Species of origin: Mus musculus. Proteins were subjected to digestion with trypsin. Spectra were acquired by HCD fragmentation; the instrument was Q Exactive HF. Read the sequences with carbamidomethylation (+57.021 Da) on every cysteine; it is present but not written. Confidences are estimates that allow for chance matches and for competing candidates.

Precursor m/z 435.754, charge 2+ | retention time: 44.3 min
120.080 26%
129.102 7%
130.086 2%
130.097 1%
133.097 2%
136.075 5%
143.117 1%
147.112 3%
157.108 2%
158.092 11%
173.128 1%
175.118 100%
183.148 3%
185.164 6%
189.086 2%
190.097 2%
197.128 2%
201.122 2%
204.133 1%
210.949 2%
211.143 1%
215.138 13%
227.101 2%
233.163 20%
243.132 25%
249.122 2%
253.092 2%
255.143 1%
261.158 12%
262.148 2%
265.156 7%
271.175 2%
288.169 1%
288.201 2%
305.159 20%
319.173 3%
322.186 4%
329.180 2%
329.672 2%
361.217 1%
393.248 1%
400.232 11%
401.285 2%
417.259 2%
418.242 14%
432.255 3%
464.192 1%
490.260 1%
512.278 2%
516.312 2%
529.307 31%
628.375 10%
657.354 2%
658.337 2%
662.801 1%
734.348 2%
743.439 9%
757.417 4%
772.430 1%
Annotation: 157.108 -> y1-H2O | 158.092 -> y1-NH3 | 173.128 -> internal IS-CO | 175.118 -> y1 | 183.148 -> internal PI-CO | 197.128 -> internal VP | 201.122 -> internal IS | 211.143 -> internal PI | 215.138 -> a2 | 243.132 -> b2 | 265.156 -> y5²⁺ | 319.173 -> y3 | 432.255 -> y4 | 512.278 -> y5-NH3 | 529.307 -> y5 | 628.375 -> y6 | 757.417 -> y7
Matches: {"IEVPISGR": 0.99}
Intensity explained: 54%; Bond coverage: 6 of 7; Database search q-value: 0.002; Neutral mass: 869.493 Da